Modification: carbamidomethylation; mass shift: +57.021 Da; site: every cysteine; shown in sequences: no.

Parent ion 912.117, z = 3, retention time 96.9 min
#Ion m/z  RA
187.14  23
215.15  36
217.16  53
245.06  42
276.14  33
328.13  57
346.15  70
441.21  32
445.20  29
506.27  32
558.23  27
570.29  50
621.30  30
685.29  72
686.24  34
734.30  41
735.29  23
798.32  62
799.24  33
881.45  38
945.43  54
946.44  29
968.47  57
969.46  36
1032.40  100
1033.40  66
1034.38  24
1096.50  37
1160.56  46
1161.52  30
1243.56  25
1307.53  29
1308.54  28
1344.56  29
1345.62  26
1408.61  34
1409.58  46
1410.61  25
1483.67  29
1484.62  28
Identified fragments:
- y2, 276.14
- y4, 570.29
- y5, 685.29
- y6, 798.32
- y7, 945.43
- y8, 1032.40
- y9, 1160.56
- y10, 1307.53
- y11, 1408.61
- b2, 245.06
- b3, 346.15
- b5, 558.23
- b3-H2O, 328.13
- b4-H2O, 441.21
- a2, 217.16
- y5 isotope, 686.24
- y6 isotope, 799.24
- y7 isotope, 946.44
- y8 isotope, 1033.40
- y9 isotope, 1161.52
- y10 isotope, 1308.54
Putative peptide: IMTLVDPNGQGTVTFQSFIDFM(ox)TR
Conf.: fairly confident
Also possible: none in contention
Modifications: oxidation on M22
Formula: C121H188N30O38S2
Matched intensity: 62%
Bonds covered: 12 of 23
Taxon: Homo sapiens
Observed mass: 2733.329 Da

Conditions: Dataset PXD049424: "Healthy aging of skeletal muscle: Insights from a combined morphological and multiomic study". Species: Homo sapiens. Conditions of this sample: material: skeletal muscle biopsy; clinical group: healthy (no neuromuscular disorder); extract: whole tissue protein lysate, tryptic digest. Cleaved with trypsin. Note that the data were acquired on Orbitrap Fusion Lumos with HCD fragmentation. Fragment tolerance: 0.5 m/z.